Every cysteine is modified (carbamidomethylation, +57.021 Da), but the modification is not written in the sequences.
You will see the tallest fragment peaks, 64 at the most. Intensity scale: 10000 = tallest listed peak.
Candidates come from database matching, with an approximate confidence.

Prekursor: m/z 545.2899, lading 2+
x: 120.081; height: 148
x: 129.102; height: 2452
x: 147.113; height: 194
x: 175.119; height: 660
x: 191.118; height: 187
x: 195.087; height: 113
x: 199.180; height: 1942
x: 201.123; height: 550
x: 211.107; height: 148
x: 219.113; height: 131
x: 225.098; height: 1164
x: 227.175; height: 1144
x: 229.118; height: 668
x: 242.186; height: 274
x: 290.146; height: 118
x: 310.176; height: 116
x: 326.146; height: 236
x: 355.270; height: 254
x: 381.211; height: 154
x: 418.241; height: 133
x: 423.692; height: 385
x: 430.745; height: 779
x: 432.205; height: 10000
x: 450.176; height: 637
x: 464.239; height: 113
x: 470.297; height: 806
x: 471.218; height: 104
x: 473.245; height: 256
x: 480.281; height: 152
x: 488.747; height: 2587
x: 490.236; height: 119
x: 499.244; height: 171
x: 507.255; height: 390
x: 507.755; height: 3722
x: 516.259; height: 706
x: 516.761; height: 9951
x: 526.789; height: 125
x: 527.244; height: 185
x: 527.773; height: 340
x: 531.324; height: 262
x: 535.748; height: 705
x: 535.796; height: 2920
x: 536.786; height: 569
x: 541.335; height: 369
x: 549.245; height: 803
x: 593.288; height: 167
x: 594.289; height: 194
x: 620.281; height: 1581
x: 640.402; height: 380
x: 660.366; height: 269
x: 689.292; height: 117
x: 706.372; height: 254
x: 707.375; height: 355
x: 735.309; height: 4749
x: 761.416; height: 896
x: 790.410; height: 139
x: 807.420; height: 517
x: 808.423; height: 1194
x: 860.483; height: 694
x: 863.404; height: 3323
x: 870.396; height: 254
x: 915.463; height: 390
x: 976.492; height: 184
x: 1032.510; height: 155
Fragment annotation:
175.12	y1 +R
290.15	y2 +D
450.18	y3 +C
549.25	y4 +V
620.28	y5 +A
735.31	y6 +D
863.40	y7 +K
432.21	y7^2
976.49	y8 +L
488.75	y8^2
227.18	b2 +LL
355.27	b3 +K
470.30	b4 +D
541.34	b5 +A
640.40	b6 +V
915.46	b8 +CD
423.69	y7-NH3^2
199.18	a2
242.19	int. LK
Top hit: LLKDAVCDR (0.99)
Modifications: only the fixed ones | Calculated mass: 1088.5648 Da | Mass error: +0.4 ppm | Intensity explained: 48% | Measured neutral mass: 1088.565 Da | Order not shown by the fragments: none

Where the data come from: Experimental condition: run type: standard. Fragmentation: HCD. The sample consists of synthetic peptides.